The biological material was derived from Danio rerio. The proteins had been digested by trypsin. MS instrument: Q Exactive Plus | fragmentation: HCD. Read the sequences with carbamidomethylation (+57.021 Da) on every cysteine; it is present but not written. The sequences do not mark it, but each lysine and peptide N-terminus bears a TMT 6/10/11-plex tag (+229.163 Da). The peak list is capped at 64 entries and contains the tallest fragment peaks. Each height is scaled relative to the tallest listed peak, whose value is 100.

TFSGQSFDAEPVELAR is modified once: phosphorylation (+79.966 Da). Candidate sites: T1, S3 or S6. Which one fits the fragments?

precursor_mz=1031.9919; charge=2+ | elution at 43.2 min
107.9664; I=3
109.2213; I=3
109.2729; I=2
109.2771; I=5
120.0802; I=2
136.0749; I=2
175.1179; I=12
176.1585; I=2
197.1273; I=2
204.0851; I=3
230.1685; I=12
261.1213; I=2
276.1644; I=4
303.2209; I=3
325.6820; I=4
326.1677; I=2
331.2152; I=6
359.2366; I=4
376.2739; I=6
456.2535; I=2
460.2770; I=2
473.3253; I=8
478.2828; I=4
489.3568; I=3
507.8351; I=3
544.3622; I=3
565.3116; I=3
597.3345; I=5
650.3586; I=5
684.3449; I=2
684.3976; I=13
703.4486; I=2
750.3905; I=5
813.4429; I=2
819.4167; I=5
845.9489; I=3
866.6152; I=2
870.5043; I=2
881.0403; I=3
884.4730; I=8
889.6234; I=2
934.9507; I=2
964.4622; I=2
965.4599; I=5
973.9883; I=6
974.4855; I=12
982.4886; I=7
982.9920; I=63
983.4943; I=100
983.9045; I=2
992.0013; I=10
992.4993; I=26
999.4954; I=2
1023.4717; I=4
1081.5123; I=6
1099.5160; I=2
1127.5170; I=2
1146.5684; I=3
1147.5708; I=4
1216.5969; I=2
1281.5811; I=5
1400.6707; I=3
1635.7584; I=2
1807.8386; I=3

S6 accounts for b3 at 565.3116 and b5 at 750.3905, which S3 cannot do. Judged by b1 at 331.2152, b2 at 478.2828 and b5 at 750.3905, the fit is to S6 and not to T1. So it is S6: TFSGQS[Phospho]FDAEPVELAR.

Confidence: confident
Identified fragments:
  120.0802 immonium F
  175.1179 y1
  230.1685 tag ion
  303.2209 a1
  326.1677 int(EPV)
  331.2152 b1
  359.2366 y3
  460.2770 b2-H2O
  478.2828 b2
  565.3116 b3
  684.3976 y6
  750.3905 b5
  813.4429 y7
  819.4167 b6-H3PO4
  884.4730 y8
  982.9920 parent-H3PO4²⁺
  983.4943 parent-H3PO4²⁺ M+1
  999.4954 y9
  1023.4717 parent-NH3²⁺
  1081.5123 b8-H3PO4
  1146.5684 y10
  1147.5708 y10 M+1
  1281.5811 b10-H3PO4
  1400.6707 y13-H3PO4